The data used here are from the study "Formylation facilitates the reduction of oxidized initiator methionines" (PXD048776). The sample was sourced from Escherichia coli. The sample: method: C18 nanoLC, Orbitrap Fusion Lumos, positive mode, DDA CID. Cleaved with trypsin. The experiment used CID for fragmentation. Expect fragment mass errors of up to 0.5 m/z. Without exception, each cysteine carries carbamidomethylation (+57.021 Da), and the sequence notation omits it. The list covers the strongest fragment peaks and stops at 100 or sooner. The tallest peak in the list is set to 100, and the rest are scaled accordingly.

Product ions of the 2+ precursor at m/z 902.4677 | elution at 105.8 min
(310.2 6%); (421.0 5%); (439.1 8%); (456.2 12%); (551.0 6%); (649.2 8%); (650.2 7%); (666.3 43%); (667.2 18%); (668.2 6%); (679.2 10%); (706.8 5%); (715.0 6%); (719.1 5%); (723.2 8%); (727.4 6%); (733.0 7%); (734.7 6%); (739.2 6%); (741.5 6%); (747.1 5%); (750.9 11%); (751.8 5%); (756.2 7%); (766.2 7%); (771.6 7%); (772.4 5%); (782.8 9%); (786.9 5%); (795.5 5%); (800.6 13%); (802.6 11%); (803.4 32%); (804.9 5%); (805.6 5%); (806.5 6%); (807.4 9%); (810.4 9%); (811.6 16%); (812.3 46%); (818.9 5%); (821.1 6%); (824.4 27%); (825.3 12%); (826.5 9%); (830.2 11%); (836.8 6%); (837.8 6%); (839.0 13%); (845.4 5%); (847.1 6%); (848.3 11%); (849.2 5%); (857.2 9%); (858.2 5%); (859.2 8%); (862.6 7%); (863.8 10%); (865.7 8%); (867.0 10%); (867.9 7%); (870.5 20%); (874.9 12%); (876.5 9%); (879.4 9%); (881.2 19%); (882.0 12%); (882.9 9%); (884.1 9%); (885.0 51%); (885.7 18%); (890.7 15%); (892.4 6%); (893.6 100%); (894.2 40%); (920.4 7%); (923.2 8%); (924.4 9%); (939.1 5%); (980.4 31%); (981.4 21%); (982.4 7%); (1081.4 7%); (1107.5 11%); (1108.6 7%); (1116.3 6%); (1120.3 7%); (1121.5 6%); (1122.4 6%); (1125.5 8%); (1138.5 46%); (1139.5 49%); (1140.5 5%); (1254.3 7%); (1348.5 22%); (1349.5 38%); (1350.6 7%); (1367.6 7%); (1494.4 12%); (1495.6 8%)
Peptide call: LDLNPIGTGPFQLQQY (firm, 99%)
Modifications: none | Formula: C83H126N20O25 | Error: +0.3 ppm | Matched intensity: 37% | Backbone bonds with an ion: 6 of 15 | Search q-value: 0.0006 | Species: Escherichia coli | Observed mass: 1802.921 Da | Specificity: one end was not made by the enzyme | Order not shown by the fragments: L1-N4, P5-I6, P10-F11, Q12-Y16
Fragment assignments: 421.0 y3-NH3, 439.1 b4-NH3, 456.2 b4, 649.2 b6-NH3, 666.3 b6, 667.2 b6 13C, 679.2 y5, 723.2 b7, 807.4 b8-NH3, 824.4 b8, 825.3 b8 13C, 893.6 p-H2O²⁺, 894.2 p-NH3²⁺, 923.2 y7, 980.4 y8, 981.4 y8 13C, 1081.4 y9, 1107.5 b11-H2O, 1108.6 b11-H2O 13C, 1125.5 b11, 1138.5 y10, 1348.5 y12